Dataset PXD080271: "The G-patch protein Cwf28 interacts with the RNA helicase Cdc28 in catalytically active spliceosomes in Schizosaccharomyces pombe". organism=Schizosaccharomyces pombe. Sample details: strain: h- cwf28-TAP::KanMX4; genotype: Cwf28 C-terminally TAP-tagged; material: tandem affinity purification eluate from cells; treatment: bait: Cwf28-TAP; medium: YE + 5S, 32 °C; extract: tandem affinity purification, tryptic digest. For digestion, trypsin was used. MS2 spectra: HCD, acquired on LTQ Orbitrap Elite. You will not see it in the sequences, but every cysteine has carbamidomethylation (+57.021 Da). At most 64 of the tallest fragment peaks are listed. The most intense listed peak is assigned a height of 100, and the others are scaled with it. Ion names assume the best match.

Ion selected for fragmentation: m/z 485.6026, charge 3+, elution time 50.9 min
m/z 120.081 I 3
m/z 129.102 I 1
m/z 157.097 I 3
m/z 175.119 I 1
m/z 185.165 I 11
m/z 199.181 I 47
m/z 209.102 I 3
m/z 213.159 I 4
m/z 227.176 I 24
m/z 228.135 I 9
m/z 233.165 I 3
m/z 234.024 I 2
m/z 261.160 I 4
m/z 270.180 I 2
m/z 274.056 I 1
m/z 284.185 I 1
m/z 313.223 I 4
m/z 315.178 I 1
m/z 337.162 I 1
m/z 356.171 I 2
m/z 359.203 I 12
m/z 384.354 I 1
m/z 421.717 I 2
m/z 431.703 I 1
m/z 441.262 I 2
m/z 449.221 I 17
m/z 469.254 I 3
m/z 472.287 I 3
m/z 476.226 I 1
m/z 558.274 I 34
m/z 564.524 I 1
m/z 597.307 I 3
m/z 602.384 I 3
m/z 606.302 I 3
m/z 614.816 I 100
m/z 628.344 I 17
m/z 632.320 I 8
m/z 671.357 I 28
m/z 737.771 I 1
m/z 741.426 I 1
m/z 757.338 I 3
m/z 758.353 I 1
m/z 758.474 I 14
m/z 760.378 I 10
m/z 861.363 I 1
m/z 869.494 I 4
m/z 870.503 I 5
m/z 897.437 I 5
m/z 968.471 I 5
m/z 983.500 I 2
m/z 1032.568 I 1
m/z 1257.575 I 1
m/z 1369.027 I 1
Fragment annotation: y1 = 175.119 | y3 = 359.203 | y4 = 472.287 | y5 = 632.320 | y6 = 760.378 | y7 = 897.437 | y7++ = 449.221 | y8 = 968.471 | y9++ = 558.274 | y10++ = 614.816 | y11++ = 671.357 | b2 = 227.176 | y4-NH3++ = 228.135 | y8-NH3++ = 476.226 | y10-NH3++ = 606.302 | a2 = 199.181 | int AH = 209.102 | int LF-CO = 233.165 | int LF = 261.160 | int AHQ = 337.162 | int FAH = 356.171 | int LFAH = 469.254 | immonium F = 120.081
Best hit: LLLFAHQCIPSR
Confidence: very strong, 99%
Mods: only the fixed ones
Formula: C66H107N19O16S
Theoretical neutral mass: 1453.7864 Da
Error: -0.3 ppm
Bonds covered: 10 of 11
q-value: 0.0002
From protein: RNA-binding post-transcriptional regulator cip1 (cip1, O42923)
Protein positions: 332-343
Species: Schizosaccharomyces pombe
Residues the ladder does not order: P10-S11